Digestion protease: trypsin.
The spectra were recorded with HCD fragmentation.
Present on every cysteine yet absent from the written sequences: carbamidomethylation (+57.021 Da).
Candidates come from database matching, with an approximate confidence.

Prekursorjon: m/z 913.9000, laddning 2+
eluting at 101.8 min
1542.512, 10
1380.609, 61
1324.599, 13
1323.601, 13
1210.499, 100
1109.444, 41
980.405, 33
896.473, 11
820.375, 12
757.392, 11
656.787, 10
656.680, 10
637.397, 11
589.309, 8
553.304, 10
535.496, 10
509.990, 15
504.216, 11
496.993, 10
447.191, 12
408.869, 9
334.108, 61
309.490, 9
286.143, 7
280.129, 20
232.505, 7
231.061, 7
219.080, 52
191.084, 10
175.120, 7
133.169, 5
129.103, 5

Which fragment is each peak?
1210.499 (y10), 334.108 (b3), 1380.609 (y12), 219.080 (b2), 1109.444 (y9), 980.405 (y8), 1324.599 (y11 M+1), 1323.601 (y11), 820.375 (y7), 447.191 (b4), 504.216 (b5), 553.304 (b6-CH4SO), 191.084 (a2), 286.143 (internal-DLG), 175.120 (y1)

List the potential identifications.
M[+15.9949]ADLGLTECCGNSNLR, probability 0.99